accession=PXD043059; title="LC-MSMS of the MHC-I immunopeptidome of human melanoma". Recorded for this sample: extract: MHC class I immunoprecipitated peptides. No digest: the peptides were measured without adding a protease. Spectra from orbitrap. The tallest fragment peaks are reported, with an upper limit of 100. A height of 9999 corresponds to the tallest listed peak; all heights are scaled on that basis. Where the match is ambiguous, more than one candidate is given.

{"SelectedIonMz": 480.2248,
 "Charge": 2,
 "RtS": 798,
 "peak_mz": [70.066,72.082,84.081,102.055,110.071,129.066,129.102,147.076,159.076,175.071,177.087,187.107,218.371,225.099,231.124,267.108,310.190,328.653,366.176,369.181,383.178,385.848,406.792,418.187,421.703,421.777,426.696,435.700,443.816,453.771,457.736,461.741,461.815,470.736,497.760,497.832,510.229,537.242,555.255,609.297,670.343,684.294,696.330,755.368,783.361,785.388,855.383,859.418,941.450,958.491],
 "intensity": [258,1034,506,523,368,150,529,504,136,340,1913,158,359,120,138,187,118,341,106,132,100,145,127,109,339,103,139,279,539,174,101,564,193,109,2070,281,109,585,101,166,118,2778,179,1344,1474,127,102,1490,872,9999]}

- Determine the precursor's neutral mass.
  958.435 Da, from (m/z − 1.00728) × 2.

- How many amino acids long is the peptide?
  Number of residues: 9.

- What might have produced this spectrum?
  SSDKHEVSA (prob. 0.99)

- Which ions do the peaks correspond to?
  72.082: imm. V, 84.081: imm. K-17, 102.055: imm. E, 110.071: imm. H, 147.076: a2, 159.076: y2-18, 175.071: b2, 177.087: y2, 366.176: int(HEV), 383.178: b7-18(2+), 418.187: b4, 426.696: b8-18(2+), 435.700: b8(2+), 510.229: int(DKHE), 537.242: b5-18, 555.255: b5, 670.343: y6, 684.294: b6, 755.368: a7, 783.361: b7, 785.388: y7, 855.383: y8-17

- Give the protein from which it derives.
  Spectrin beta chain, non-erythrocytic 1 (SPTBN1, Q01082), residues 2307 to 2315.

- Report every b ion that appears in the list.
  b2, b4, b5, b6, b7 and b8.

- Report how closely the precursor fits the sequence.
  The calculated m/z comes out at 480.2251, for an error of -0.6 ppm.

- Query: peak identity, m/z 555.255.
  For m/z 555.255, the assignment is b5: the first 5 residues (SSDKH), charge 1+.